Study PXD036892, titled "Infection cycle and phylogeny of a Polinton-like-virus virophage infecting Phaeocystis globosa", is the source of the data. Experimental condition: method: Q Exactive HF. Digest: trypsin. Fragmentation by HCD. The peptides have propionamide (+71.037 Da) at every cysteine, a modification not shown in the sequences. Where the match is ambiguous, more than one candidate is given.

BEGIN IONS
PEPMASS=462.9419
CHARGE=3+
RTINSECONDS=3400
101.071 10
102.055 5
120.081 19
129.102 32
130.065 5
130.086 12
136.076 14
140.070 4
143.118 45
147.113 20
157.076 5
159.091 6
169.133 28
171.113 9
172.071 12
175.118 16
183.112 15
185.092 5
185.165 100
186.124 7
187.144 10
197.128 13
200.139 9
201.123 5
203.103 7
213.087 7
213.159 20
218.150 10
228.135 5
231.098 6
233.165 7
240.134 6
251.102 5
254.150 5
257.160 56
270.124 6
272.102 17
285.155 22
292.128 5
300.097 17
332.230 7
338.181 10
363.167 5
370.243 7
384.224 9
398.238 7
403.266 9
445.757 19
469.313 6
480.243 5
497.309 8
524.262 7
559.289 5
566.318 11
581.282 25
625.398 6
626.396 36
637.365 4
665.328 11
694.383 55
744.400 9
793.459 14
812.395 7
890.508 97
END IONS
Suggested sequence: VIGGGLPVGAYAGKK
Match probability: 99%
Also possible: -
PTMs: none | Precursor error: +0.6 ppm | Intensity explained: 55% | Bonds covered: 9 of 14 | Precursor neutral mass: 1385.804 Da | Stretches of unproven order: V1-I2, A10-Y11, G13-K14
Identified fragments:
ion	m/z
a2	185.165
y9	890.508
int. AGK	257.160
y7	694.383
y1-18	129.102
int. IGGG	285.155
y1	147.113
b2	213.159
y9^2	445.757
y8	793.459
imm Y	136.076
y1-17	130.086
int. GGG	172.071
b5	384.224
y4	403.266
b6	497.309
y3	332.230
a6	469.313
int. PVGAYA	559.289
int. GAYA	363.167
int. GAY	292.128
int. PVG	254.150
int. IGG	228.135
y6	637.365